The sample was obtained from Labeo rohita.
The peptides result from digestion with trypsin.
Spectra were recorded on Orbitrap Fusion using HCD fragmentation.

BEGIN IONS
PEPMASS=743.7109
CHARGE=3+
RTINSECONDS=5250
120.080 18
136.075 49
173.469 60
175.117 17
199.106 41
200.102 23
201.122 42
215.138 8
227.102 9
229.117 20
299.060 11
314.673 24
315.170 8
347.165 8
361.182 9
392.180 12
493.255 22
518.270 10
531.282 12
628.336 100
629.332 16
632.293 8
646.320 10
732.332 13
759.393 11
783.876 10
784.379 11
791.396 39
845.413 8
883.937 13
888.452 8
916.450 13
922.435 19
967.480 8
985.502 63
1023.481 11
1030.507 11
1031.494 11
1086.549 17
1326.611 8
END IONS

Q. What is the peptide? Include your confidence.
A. AQFQQELANITPEIQANWK
Estimated probability: 0.90
Competing matches: n/a

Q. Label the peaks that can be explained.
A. {"immonium F": 120.080, "b2": 200.102, "b3": 347.165, "y8²⁺": 493.255, "y4": 518.270, "y5": 646.320, "b6": 732.332, "b7": 845.413, "y7": 888.452, "b8": 916.450, "y8-H2O": 967.480, "y8": 985.502, "b9": 1030.507, "y9": 1086.549}